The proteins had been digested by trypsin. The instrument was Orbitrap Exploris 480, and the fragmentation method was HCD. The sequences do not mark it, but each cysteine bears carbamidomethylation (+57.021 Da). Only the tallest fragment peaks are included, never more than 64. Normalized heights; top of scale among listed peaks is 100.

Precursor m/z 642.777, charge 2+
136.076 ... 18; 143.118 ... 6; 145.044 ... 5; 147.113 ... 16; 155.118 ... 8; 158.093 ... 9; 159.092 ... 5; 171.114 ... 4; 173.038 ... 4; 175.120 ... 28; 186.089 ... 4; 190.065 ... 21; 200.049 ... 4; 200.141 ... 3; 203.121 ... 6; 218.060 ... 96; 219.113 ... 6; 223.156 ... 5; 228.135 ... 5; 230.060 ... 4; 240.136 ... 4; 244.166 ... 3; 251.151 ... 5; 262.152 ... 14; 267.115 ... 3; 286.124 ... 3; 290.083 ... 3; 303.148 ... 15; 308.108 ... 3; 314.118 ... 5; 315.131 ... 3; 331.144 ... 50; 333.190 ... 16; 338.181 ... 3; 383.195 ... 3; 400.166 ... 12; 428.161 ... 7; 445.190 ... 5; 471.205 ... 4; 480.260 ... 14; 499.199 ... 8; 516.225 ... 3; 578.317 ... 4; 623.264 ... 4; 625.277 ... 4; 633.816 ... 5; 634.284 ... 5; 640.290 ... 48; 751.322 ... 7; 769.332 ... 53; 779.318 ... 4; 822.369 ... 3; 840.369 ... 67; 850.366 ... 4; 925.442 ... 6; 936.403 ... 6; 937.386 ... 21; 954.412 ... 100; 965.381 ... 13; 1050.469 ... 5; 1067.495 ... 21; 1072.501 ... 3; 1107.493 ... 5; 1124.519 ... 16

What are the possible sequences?
  CGLNAECFASR 0.99

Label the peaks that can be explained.
y1 +R 175.120 | y2 +S 262.152 | y3 +A 333.190 | y4 +F 480.260 | y5 +C 640.290 | y6 +E 769.332 | y7 +A 840.369 | y8 +N 954.412 | y9 +L 1067.495 | y10 +G 1124.519 | b2 +CG 218.060 | b3 +L 331.144 | b4 +N 445.190 | b5 +A 516.225 | y1-17 158.093 | y5-17 623.264 | y6-18 751.322 | y8-18 936.403 | y8-17 937.386 | y9-17 1050.469 | y10-17 1107.493 | b2-18 200.049 | b4-17 428.161 | b5-17 499.199 | a2 190.065 | a3 303.148 | internal GL-28 143.118 | internal GL 171.114 | internal NA 186.089 | internal LN-28 200.141 | internal FA 219.113 | internal LN 228.135 | internal EC 290.083 | internal CF 308.108 | internal NAE 315.131

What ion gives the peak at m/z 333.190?
It is y3 at m/z 333.190: the last 3 residues (ASR), charge 1+.

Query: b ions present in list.
b2, b3, b4 and b5.

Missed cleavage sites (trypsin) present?
No site was missed.